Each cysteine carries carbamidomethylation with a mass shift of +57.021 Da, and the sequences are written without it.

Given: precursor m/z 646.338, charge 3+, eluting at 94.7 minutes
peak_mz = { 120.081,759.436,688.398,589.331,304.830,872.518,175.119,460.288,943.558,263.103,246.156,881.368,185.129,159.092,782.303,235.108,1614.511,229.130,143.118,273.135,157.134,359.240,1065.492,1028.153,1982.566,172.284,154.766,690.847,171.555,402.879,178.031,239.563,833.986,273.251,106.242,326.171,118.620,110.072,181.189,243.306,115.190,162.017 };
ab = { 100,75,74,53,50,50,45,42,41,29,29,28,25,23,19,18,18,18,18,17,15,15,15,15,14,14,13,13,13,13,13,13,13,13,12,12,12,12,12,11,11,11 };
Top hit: FDFDEQVLAIAVETLAR
Probability: 99%
Backbone bonds with an ion: 12 of 16
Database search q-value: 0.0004
Measured neutral mass: 1935.992 Da
Labelled peaks:
m/z 120.081: immonium F
m/z 759.436: y7
m/z 688.398: y6
m/z 589.331: y5
m/z 872.518: y8
m/z 175.119: y1
m/z 460.288: y4
m/z 943.558: y9
m/z 263.103: b2
m/z 246.156: y2
m/z 881.368: b7
m/z 185.129: LA internal
m/z 782.303: b6
m/z 235.108: a2
m/z 229.130: y2-17
m/z 157.134: LA-28 internal
m/z 359.240: y3
m/z 1065.492: b9

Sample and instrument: Sample: Escherichia coli. Digestion was done with trypsin. Spectra from Q Exactive.